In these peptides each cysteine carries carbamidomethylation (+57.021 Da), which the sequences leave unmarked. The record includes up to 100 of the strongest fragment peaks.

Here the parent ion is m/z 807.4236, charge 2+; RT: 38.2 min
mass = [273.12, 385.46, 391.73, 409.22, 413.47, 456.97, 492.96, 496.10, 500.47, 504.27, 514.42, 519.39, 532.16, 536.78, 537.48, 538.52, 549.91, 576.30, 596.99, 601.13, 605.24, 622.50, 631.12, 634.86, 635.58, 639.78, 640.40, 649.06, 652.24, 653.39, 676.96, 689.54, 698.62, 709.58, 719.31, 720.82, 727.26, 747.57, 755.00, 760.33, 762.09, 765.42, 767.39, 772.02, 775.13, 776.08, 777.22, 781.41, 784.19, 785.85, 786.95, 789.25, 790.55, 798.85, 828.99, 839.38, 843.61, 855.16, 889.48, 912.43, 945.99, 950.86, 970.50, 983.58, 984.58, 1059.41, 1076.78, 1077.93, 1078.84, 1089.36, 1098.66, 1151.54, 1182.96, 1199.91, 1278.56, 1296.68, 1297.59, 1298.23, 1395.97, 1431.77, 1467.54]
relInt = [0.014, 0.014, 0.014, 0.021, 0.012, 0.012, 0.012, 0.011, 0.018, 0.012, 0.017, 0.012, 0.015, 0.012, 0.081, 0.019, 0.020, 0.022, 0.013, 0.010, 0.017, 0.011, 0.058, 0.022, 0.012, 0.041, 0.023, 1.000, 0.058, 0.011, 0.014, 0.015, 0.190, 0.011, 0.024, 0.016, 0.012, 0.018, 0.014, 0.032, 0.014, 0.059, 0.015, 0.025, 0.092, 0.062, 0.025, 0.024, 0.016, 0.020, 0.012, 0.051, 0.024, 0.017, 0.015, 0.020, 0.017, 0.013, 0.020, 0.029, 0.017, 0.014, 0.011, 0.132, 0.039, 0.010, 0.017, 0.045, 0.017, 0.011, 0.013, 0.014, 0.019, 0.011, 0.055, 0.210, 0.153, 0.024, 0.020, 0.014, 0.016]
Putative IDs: {"AFVPTDAFLDFSRK": "firm"}
Modifications: none
Precursor mass error: +4.8 ppm
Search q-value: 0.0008
From protein: Uncharacterized protein (Tb08.29O4.300, Q57VN5)
Taxon: Trypanosoma brucei
Ion assignments:
649.06,y_11^2
1296.68,y_11
698.62,y_12^2
1297.59,y_11 M+1
983.58,y_8
537.48,y_4
765.42,y_6
631.12,b_6
652.24,y_5
1278.56,y_11-H2O
984.58,y_8 M+1
912.43,y_7
772.02,y_13^2
1395.97,y_12
538.52,y_4 M+1
653.39,y_5 M+1

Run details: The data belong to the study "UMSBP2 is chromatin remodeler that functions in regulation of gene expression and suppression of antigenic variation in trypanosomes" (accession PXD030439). The sample was taken from Trypanosoma brucei. Sample details: material: cell lysate; treatment: affinity pull-down with TbUMSBP2 bait; extract: high-salt eluate, SDS-PAGE gel band, tryptic digest. The proteins had been digested by trypsin. The instrument in this experiment was LTQ Orbitrap; ions were fragmented by CID. Fragment tolerance: 0.5 m/z.